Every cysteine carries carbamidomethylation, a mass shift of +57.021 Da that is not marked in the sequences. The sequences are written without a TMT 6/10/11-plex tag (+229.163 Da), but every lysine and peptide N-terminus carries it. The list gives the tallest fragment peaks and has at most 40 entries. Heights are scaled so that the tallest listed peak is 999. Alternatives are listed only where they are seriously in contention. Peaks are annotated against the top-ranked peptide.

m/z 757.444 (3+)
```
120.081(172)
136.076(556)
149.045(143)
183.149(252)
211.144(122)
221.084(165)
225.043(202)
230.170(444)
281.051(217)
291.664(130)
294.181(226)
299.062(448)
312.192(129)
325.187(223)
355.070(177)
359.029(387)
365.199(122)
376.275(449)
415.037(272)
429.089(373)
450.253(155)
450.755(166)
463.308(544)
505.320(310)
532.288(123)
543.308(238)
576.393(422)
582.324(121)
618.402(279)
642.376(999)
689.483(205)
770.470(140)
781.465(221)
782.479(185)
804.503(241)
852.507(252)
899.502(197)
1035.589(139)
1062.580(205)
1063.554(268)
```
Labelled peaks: 376.275 -> y1, 463.308 -> y2, 576.393 -> y3, 689.483 -> y4, 804.503 -> y5, 543.308 -> b3, 642.376 -> b4, 852.507 -> b6, 325.187 -> internal QVP, 230.170 -> whole tag
Best hit: QGQVPLNSTALQDLISK, almost certain, 99%
Modified residues: only the fixed ones
Calculated monoisotopic mass: 2269.3047 Da
Bond coverage: 8 of 16
Residues the ladder does not order: Q1-Q3, P5-L6, N7-Q12

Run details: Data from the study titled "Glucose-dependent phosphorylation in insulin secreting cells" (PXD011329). The biological material was derived from Rattus norvegicus. Conditions of this sample: strain: INS-1E; material: cell lysate; medium: Krebs-Ringer bicarbonate HEPES buffer; multiplexed conditions: high glucose 16.7 mM and low glucose 2.5 mM at 5, 30 and 60 min. Protein cleavage by trypsin. Acquisition was done on LTQ Orbitrap Elite.